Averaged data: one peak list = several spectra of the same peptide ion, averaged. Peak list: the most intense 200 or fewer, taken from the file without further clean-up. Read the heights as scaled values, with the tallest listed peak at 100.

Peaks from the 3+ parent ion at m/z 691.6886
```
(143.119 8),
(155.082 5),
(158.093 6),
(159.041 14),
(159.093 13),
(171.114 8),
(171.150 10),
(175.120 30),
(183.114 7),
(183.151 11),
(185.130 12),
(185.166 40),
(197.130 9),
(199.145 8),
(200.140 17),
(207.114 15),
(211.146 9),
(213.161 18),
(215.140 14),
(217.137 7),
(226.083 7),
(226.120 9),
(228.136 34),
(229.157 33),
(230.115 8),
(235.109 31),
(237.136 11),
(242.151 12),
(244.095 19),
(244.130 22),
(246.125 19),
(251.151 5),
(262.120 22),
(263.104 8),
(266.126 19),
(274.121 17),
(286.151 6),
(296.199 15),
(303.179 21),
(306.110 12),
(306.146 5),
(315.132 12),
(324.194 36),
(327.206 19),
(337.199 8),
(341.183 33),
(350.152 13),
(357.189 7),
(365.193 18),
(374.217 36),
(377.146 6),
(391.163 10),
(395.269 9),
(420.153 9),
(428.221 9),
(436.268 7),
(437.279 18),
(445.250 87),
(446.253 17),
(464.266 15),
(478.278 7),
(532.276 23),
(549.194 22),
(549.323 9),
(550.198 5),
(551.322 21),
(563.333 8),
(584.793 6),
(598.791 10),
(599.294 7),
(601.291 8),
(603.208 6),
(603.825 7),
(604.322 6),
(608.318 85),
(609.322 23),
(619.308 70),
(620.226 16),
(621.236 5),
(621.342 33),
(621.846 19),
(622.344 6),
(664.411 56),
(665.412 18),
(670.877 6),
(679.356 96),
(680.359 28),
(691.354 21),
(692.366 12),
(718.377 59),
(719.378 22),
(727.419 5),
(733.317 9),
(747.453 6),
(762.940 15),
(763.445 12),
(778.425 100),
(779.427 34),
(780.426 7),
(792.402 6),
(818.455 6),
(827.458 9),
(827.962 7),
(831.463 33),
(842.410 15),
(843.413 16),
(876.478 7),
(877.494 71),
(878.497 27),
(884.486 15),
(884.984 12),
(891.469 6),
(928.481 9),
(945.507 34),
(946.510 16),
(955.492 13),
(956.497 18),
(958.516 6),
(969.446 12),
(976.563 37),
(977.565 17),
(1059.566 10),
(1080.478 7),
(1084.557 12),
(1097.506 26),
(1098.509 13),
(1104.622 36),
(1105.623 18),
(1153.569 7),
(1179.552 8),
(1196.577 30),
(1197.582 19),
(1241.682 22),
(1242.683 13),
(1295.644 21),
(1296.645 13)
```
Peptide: (+43.01)-DFNEALVHQVVVAYAAGAR
Conf.: near certain
Chemical formula: C92H141N27O28; Explained intensity: 63%; Bond coverage: 17 of 18; Protein match: Large ribosomal subunit protein uL4 (rplD, P60723); Taxon: Escherichia coli; Order not fixed by the main ion series: G17-A18
Ion assignments:
* 143.119 = VA-CO internal
* 158.093 = y1-NH3
* 159.041 = b1
* 171.114 = VA internal
* 171.150 = VV-CO internal
* 175.120 = y1
* 185.130 = AL internal
* 185.166 = LV-CO internal
* 199.145 = VV internal
* 200.140 = QV-CO internal
* 207.114 = AY-CO internal
* 213.161 = LV internal
* 226.083 = NE-H2O internal
* 228.136 = QV internal
* 235.109 = AY internal
* 237.136 = VH internal
* 244.095 = NE internal
* 262.120 = FN internal
* 266.126 = HQ internal
* 286.151 = y3-NH3
* 303.179 = y3
* 306.110 = b2
* 306.146 = AYA internal
* 315.132 = NEA internal
* 327.206 = QVV internal
* 357.189 = y4-NH3
* 365.193 = VHQ internal
* 374.217 = y4
* 391.163 = FNE internal
* 420.153 = b3
* 428.221 = NEAL internal
* 445.250 = y5
* 446.253 = y5 13C
* 464.266 = VHQV internal
* 478.278 = LVHQ internal
* 549.194 = b4
* 550.198 = b4 13C
* 598.791 = b10++
* 599.294 = b10++ 13C
* 603.208 = b5-NH3
* 608.318 = y6
* 609.322 = y6 13C
* 621.342 = y12++
* 621.846 = y12++ 13C
* 622.344 = y12++ 13C2
* 670.877 = y13++
* 679.356 = y7
* 680.359 = y7 13C
* 727.419 = y14++
* 733.317 = b6
* 762.940 = y15++
* 763.445 = y15++ 13C
* 778.425 = y8
* 779.427 = y8 13C
* 780.426 = y8 13C2
* 818.455 = y16-H2O++
* 827.458 = y16++
* 827.962 = y16++ 13C
* 877.494 = y9
* 878.497 = y9 13C
* 884.486 = y17++
* 884.984 = y17++ 13C
* 969.446 = b8
* 976.563 = y10
* 977.565 = y10 13C
* 1080.478 = b9-NH3
* 1097.506 = b9
* 1098.509 = b9 13C
* 1104.622 = y11
* 1105.623 = y11 13C
* 1179.552 = b10-NH3
* 1196.577 = b10
* 1197.582 = b10 13C
* 1241.682 = y12
* 1242.683 = y12 13C
* 1295.644 = b11
* 1296.645 = b11 13C

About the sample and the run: Origin (species): Escherichia coli. The fragmentation method was HCD.